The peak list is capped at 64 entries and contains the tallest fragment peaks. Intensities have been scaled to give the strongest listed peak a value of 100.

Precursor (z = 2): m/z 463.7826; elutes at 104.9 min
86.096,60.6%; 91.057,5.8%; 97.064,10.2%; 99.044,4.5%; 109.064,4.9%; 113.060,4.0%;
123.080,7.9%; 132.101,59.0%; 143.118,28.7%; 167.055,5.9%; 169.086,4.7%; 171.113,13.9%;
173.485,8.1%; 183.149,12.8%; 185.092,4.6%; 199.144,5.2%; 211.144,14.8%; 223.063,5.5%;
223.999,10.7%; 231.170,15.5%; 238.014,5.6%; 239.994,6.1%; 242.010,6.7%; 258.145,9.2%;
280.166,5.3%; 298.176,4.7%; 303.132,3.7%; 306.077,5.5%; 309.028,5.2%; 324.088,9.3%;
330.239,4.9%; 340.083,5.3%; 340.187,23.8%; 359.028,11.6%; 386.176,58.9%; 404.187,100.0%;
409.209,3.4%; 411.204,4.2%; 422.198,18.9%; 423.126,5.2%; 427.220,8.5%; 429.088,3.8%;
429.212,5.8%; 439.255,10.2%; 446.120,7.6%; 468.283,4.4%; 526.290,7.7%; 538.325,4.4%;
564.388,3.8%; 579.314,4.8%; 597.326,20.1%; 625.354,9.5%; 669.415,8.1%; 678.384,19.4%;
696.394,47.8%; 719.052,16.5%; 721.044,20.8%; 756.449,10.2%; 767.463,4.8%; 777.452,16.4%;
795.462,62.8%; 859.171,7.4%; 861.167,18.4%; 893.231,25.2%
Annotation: 132.101 y1, 231.170 y2, 330.239 y3, 669.415 y6, 756.449 y7, 171.113 b2, 258.145 b3, 468.283 b5, 597.326 b6, 696.394 b7, 795.462 b8, 579.314 b6-H2O, 678.384 b7-H2O, 777.452 b8-H2O, 143.118 a2, 767.463 a8, 183.149 internal PL-CO, 185.092 internal SP, 199.144 internal VV, 211.144 internal PL, 280.166 internal LSP-H2O, 298.176 internal LSP, 340.187 internal PLE, 427.220 internal SPLE, 439.255 internal PLEV, 538.325 internal PLEVV, 86.096 immonium L/I
Top candidate: GLSPLEVVL, firm, 99%
Mods: none; Monoisotopic mass: 925.5484 Da; Explained intensity: 52%; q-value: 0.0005; Protein: Regulator of G-protein signaling 14 (RGS14, O43566); Position in protein: 408-416; Taxon: Homo sapiens; Observed mass: 925.551 Da; Stretches of unproven order: G1-L2, P4-L5

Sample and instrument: The biological material was derived from Homo sapiens. Recorded for this sample: run type: fraction series; strain: SK-N-MC expressing HLA-A*02:01; material: cells; health: Ewing sarcoma; treatment: untreated; extract: HLA class I peptides (bb7.2 immunoprecipitation); fraction: 8. Data were acquired on peptides that had not been treated with a protease. The peptides were measured on Orbitrap Fusion.